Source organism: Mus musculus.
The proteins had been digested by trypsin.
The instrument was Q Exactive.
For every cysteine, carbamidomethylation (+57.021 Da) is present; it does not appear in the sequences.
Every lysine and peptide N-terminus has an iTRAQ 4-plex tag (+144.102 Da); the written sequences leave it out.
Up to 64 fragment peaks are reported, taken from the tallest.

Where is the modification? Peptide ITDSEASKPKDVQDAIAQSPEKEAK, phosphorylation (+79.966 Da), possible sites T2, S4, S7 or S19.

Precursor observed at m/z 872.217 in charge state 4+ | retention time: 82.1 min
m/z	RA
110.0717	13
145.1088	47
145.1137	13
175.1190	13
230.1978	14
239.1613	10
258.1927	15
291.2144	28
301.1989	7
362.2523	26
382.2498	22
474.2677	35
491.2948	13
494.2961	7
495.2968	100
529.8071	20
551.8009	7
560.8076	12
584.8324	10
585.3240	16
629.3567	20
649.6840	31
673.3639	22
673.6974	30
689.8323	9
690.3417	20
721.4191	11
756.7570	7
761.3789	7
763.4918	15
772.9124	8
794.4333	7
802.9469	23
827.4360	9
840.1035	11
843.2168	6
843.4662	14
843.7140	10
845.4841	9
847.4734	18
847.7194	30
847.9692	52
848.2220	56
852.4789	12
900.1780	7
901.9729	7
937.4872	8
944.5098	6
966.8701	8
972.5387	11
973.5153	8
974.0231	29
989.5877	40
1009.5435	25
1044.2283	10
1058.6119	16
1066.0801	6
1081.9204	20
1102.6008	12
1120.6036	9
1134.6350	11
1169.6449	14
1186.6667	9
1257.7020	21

Placement on S19 fits b14^3 at 649.6840, b14^2 at 974.0231 and b15^2 at 1009.5435; placement on S7 does not. Placement on S19 fits b14^3 at 649.6840, b14^2 at 974.0231 and b15^2 at 1009.5435; placement on S4 does not. Putting the modification on S19 matches b14^3 at 649.6840, b14^2 at 974.0231 and b15^2 at 1009.5435; putting it on T2 does not. Position of the modification: S19. Written out: ITDSEASKPKDVQDAIAQS[Phospho]PEKEAK.

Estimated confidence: confident
Marked peaks: 291.2144 y1, 362.2523 y2, 491.2948 y3, 763.4918 y4, 382.2498 y4^2, 989.5877 y6, 495.2968 y6^2, 258.1927 b1, 474.2677 b3, 690.3417 b5, 761.3789 b6, 1120.6036 b8, 560.8076 b8^2, 802.9469 b11^2, 852.4789 b12^2, 974.0231 b14^2, 649.6840 b14^3, 1009.5435 b15^2, 673.3639 b15^3, 1066.0801 b16^2, 1058.6119 y7-H3PO4, 529.8071 y7-H3PO4^2, 1186.6667 y8-H3PO4, 1257.7020 y9-H3PO4, 629.3567 y9-H3PO4^2, 721.4191 y11-H3PO4^2, 1134.6350 y17-H3PO4^2, 1102.6008 b8-H2O, 551.8009 b8-H2O^2, 794.4333 b11-NH3^2, 230.1978 a1, 847.7194 prec-H3PO4^4, 827.4360 PKDVQD internal, 145.1088 cleaved tag, 673.6974 b15^3 13C, 847.9692 prec-H3PO4^4 13C, 848.2220 prec-H3PO4^4 13C2